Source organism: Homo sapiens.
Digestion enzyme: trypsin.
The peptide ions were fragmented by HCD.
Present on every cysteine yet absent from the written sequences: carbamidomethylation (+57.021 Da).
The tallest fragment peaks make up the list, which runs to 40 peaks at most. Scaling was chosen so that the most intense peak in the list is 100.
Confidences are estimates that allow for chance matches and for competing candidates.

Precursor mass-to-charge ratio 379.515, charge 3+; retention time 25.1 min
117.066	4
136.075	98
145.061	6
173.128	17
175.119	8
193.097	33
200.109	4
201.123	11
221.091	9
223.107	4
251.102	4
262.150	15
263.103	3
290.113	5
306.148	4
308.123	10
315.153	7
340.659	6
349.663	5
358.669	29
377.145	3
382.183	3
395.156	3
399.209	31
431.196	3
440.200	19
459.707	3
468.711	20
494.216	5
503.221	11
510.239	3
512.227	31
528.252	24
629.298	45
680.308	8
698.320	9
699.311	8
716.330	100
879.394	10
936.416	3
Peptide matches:
- ISGYSTEHSR [99%]
PTMs: none | Elemental formula: C47H73N15O18 | Calculated monoisotopic mass: 1135.5258 Da | Intensity explained: 96% | Backbone bonds with an ion: 9 of 9 | Neutral mass: 1135.523 Da | Residues whose order the peaks leave open: none
Identified fragments: 716.330 y6, 136.075 imm(Y), 629.298 y5, 193.097 internal GY-CO, 399.209 y3, 512.227 y9^2, 358.669 y6^2, 528.252 y4, 468.711 y8^2, 440.200 y7^2, 173.128 a2, 262.150 y2, 201.123 b2, 503.221 y9-H2O^2, 879.394 y7, 308.123 internal SGY, 698.320 y6-H2O, 221.091 internal GY, 699.311 y6-NH3, 175.119 y1, 315.153 y5^2, 145.061 internal SG, 290.113 internal SGY-H2O, 349.663 y6-H2O^2, 223.107 internal YS-CO, 251.102 internal YS, 117.066 internal SG-CO, 306.148 y5-H2O^2, 200.109 y3^2, 459.707 y8-H2O^2, 431.196 y7-H2O^2, 510.239 y4-H2O, 936.416 y8, 395.156 internal SGYS, 382.183 y3-NH3